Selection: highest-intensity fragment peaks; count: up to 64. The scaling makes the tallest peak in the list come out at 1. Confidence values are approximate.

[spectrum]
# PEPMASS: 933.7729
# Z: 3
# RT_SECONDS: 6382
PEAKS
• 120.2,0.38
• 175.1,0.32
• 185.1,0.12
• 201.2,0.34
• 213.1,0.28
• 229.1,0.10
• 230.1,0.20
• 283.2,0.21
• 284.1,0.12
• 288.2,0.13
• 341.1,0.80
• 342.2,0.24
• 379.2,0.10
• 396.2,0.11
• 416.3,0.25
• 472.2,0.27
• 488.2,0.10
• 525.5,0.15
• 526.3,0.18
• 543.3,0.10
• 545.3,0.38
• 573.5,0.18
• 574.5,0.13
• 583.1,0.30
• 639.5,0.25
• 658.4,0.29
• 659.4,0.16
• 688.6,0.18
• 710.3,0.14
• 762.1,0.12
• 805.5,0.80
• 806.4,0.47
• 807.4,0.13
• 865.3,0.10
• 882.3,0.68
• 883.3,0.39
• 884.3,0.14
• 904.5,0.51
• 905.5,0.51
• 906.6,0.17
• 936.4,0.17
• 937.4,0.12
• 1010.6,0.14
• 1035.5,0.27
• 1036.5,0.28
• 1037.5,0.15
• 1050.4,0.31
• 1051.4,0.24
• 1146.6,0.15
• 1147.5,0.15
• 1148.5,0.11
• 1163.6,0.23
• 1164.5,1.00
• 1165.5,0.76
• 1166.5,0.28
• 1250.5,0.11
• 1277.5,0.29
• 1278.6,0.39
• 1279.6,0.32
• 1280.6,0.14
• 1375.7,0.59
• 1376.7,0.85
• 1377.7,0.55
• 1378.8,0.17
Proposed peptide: DLNDDHGDPANIFPDQMVFLEQLR (secure, 99%)
Modifications: none; Calculated mass: 2798.2970 Da; Intensity explained: 62%; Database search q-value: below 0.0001; From protein: Putative Rieske 2Fe-2S iron-sulfur protein MSMEG_6410/MSMEI_6242 (MSMEG_6410, A0R635); Protein positions: 236-259; Species: Mycolicibacterium smegmatis; Precursor neutral mass: 2798.297 Da
Peaks accounted for: 120.2 -> imm(F) | 175.1 -> y1 | 201.2 -> a2 | 229.1 -> b2 | 288.2 -> y2 | 416.3 -> y3 | 545.3 -> y4 | 583.1 -> b11++ | 639.5 -> b12++ | 658.4 -> y5 | 659.4 -> y5 isotope | 688.6 -> y11++ | 710.3 -> b6 | 762.1 -> y12++ | 805.5 -> y6 | 806.4 -> y6 isotope | 865.3 -> b8-NH3 | 882.3 -> b8 | 883.3 -> b8 isotope | 904.5 -> y7 | 1035.5 -> y8 | 1036.5 -> y18-H2O++ | 1050.4 -> b10 | 1051.4 -> b10 isotope | 1146.6 -> y9-NH3 | 1147.5 -> b11-NH3 | 1148.5 -> b11-NH3 isotope | 1163.6 -> y9 | 1164.5 -> b11 | 1165.5 -> b11 isotope | 1277.5 -> b12 | 1278.6 -> y10 | 1279.6 -> y10 isotope | 1375.7 -> y11

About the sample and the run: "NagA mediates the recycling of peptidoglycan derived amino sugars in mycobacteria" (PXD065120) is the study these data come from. The analysed material came from Mycolicibacterium smegmatis. Conditions of this sample: material: whole cells; medium: Middlebrook 7H9; time: mid-exponential phase (OD600 0.8); genotype: nagA deletion mutant. Digestion of the proteins employed trypsin. These spectra were measured on Orbitrap Fusion. Low-resolution MS/MS; allow 0.5 m/z on fragment masses.